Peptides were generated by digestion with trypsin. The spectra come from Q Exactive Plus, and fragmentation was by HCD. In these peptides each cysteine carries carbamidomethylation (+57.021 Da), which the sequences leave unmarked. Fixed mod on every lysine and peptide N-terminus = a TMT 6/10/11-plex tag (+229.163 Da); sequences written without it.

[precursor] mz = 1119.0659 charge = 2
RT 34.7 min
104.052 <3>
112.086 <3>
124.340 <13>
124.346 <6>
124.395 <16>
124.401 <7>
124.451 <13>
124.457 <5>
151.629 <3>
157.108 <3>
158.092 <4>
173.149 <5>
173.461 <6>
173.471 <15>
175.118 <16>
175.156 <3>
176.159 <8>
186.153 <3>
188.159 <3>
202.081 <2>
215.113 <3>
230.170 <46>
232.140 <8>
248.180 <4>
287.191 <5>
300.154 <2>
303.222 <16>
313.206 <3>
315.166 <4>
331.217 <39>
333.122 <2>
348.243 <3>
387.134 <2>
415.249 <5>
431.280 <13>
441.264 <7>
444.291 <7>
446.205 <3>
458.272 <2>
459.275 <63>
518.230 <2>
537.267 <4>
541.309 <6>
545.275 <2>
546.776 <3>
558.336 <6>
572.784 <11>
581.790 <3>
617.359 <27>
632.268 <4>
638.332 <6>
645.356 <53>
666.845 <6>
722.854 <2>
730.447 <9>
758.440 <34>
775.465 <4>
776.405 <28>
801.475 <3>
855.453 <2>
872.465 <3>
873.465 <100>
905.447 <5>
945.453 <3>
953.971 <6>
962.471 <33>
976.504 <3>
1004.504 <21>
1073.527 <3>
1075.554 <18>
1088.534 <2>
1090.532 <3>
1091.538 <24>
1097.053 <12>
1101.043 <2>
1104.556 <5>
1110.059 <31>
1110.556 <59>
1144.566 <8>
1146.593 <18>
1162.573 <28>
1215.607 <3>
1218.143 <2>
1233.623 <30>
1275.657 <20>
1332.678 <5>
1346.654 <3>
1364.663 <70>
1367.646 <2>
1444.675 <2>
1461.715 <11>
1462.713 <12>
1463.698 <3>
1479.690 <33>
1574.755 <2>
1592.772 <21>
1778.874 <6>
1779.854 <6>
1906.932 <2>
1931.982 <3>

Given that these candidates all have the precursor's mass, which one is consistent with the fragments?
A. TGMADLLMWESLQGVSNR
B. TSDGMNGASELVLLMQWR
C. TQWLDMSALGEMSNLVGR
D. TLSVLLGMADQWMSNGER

TQWLDMSALGEMSNLVGR, labeled C.

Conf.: secure, 99%
Ion assignments:
175.118 y1
232.140 y2
444.291 y4
558.336 y5
776.405 y7
905.447 y8
962.471 y9
1075.554 y10
1146.593 y11
1233.623 y12
1364.663 y13
1479.690 y14
331.217 b1
459.275 b2
645.356 b3
758.440 b4
873.465 b5
1004.504 b6
1091.538 b7
1162.573 b8
1275.657 b9
1332.678 b10
1461.715 b11
1592.772 b12
1906.932 b15
157.108 y1-H2O
158.092 y1-NH3
215.113 y2-NH3
541.309 y5-NH3
945.453 y9-NH3
1215.607 y12-H2O
1346.654 y13-H2O
441.264 b2-H2O
855.453 b5-H2O
1073.527 b7-H2O
1144.566 b8-H2O
1574.755 b12-H2O
303.222 a1
431.280 a2
617.359 a3
730.447 a4
976.504 a6
1110.059 p-H2O++
1110.556 p-NH3++
202.081 int(SN)
300.154 int(LGE)
315.166 int(SNL)
333.122 int(MSN)
446.205 int(MSNL)
104.052 imm. M
112.086 imm. R-NH3
230.170 whole tag
1462.713 b11 13C